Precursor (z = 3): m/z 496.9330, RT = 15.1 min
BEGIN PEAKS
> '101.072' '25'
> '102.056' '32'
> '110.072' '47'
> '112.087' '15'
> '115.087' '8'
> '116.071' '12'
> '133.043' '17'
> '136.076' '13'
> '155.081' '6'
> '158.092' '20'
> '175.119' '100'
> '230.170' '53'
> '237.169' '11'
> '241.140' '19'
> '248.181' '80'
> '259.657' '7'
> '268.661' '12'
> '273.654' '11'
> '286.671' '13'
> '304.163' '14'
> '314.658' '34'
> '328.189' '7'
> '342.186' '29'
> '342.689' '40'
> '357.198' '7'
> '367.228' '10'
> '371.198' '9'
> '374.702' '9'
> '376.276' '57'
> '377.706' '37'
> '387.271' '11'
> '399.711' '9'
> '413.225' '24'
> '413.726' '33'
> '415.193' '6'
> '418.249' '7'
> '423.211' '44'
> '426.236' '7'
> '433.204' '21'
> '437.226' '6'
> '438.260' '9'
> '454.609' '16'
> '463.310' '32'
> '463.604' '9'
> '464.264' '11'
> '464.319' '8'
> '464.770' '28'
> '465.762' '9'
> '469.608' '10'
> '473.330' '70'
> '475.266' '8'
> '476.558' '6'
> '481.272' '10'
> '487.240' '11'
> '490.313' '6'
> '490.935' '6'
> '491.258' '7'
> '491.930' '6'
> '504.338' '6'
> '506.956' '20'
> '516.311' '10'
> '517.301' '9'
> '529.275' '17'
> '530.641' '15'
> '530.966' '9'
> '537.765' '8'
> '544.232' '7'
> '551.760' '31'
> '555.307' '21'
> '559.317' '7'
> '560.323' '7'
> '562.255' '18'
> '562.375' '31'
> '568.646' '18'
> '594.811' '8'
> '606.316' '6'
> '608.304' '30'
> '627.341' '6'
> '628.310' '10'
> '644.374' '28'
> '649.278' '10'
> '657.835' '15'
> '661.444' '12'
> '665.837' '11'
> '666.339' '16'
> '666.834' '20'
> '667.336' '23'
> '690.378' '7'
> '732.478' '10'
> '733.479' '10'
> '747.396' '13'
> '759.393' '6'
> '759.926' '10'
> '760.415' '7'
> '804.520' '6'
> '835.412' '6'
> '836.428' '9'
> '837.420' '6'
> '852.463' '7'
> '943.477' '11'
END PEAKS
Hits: {"(tmt)-C(cam)RPSN(deam)QELVR": 0.99}
Molecular formula: C58[13C]4H106N19[15N]O20S; Calculated mass: 1487.7718 Da; Share of listed intensity explained: 30%; Cleavages seen: 7 of 9; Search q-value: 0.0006; Protein match: Heparan sulfate proteoglycan 2 (Hspg2, F1LTJ5); Neutral mass: 1487.777 Da; Order not shown by the fragments: C1-R2, P3-S4
Fragment annotation: 101.072 (Imm-Q) | 102.056 (Imm-E) | 112.087 (Imm-R-17) | 133.043 (Imm-C(cam)) | 158.092 (y1-17) | 175.119 (y1) | 230.170 (cleaved tag) | 273.654 (b2(2+)) | 371.198 (y6-18(2+)) | 387.271 (y3) | 423.211 (b5(2+)) | 487.240 (b6(2+)) | 490.935 (precursor-18(3+)) | 491.258 (precursor-17(3+)) | 516.311 (y4) | 529.275 (b2-17) | 551.760 (b7(2+)) | 608.304 (b8(2+)) | 627.341 (y5-17) | 644.374 (y5) | 657.835 (b9(2+)) | 759.393 (y6) | 943.477 (y8)

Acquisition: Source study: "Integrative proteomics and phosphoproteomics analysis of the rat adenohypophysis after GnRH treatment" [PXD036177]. The sample is from Rattus norvegicus. Sample details: material: adenohypophysis; multiplexed conditions: negative control and GnRH (gonadorelin) treated. The proteins were cleaved with trypsin. For these measurements the instrument was Q Exactive HF and fragmentation was done by HCD.